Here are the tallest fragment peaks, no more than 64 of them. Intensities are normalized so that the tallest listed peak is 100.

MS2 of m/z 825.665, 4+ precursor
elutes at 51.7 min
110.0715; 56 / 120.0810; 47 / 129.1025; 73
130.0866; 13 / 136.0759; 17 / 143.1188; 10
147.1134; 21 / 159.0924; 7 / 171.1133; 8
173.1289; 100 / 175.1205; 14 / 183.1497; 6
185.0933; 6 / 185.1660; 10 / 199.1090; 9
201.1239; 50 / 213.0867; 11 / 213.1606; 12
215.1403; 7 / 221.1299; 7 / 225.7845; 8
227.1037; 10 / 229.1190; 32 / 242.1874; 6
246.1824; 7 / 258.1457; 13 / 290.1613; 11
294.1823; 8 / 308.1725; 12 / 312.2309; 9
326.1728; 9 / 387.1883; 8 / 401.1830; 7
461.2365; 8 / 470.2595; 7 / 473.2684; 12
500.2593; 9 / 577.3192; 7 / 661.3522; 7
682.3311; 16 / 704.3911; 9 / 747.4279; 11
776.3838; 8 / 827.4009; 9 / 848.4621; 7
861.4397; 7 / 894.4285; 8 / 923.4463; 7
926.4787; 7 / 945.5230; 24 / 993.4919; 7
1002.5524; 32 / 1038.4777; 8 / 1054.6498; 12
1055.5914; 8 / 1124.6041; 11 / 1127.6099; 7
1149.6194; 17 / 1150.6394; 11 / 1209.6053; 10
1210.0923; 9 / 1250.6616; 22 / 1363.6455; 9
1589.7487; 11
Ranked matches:
- SITTGWVHPTINQFKPEPEVDFDTVANEK (90%)
Modifications: none
Chemical formula: C149H223N37O48
Theoretical neutral mass: 3298.6146 Da
Share of listed intensity explained: 54%
Bond coverage: 10 of 28
Protein's organism: Triticum aestivum
Measured neutral mass: 3298.631 Da
Residues the ladder does not order: S1-I2, T3-H8, P9-K15, P16-E17, P18-V20, T24-V25, A26-E28
Peak identities: 110.0715 [Imm-H]; 120.0810 [Imm-F]; 129.1025 [y1-H2O]; 130.0866 [y1-NH3]; 143.1188 [VA-CO internal]; 147.1134 [y1]; 159.0924 [Imm-W]; 171.1133 [VA internal]; 173.1289 [a2]; 199.1090 [PT internal]; 201.1239 [b2]; 215.1403 [IT internal]; 227.1037 [PE internal]; 258.1457 [y2-H2O]; 326.1728 [PEV internal]; 461.2365 [y4]; 661.3522 [y6]; 682.3311 [y12^2+]; 776.3838 [y7]; 923.4463 [y8]; 1038.4777 [y9]; 1209.6053 [y21^2+]; 1363.6455 [y12]; 1589.7487 [y14]
Probable second peptide in the scan: VETGVIKPGM(ox)VVTFGPTGLTTEVK (3+), giving 229.1190 [b2]; 246.1824 [y2]; 387.1883 [b4]; 577.3192 [y5]; 747.4279 [y7]; 945.5230 [y9]; 1002.5524 [y10]; 1127.6099 [b11]; 1149.6194 [y11]; 1250.6616 [y12]

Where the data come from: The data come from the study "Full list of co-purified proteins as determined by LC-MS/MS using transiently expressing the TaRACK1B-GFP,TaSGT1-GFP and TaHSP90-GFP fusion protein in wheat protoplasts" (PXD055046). Species sampled: Triticum aestivum. Sample details: material: protoplasts; genotype: transient expression of TaSGT1-GFP; treatment: bait TaSGT1-GFP; time: 16 h after transfection; extract: immunoprecipitation eluate. Proteins were subjected to digestion with trypsin. The peptide ions were fragmented by HCD.